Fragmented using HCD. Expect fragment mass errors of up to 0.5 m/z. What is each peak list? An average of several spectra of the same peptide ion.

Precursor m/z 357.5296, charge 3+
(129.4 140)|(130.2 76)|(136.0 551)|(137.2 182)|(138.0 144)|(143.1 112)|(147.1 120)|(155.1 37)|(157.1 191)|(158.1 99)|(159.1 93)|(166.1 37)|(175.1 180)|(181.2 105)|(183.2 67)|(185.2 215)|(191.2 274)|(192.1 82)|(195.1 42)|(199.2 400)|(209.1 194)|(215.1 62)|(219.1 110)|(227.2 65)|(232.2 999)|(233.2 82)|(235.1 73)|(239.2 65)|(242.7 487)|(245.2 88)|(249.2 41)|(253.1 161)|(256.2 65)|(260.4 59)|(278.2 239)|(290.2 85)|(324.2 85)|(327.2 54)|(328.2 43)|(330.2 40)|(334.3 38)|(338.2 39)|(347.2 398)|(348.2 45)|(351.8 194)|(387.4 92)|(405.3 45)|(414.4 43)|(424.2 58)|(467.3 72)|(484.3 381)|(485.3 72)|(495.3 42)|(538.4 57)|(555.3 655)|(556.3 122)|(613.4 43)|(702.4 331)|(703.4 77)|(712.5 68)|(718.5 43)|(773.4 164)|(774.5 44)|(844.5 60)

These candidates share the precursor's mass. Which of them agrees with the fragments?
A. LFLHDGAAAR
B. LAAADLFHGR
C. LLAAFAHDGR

Selected: C, LLAAFAHDGR. Series b and y, matched ions: 5 for A, 7 for B and 13 for C.

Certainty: 99%
Annotated peaks:
157.1	y1-H2O
175.1	y1
199.2	a2
209.1	b2-H2O
227.2	b2
232.2	y2
242.7	y4 2+
278.2	y5 2+
330.2	y3-NH3
347.2	y3
387.4	y7 2+
467.3	y4-NH3
484.3	y4
485.3	y4 13C
555.3	y5
556.3	y5 13C
702.4	y6
703.4	y6 13C
773.4	y7
774.5	y7 13C
844.5	y8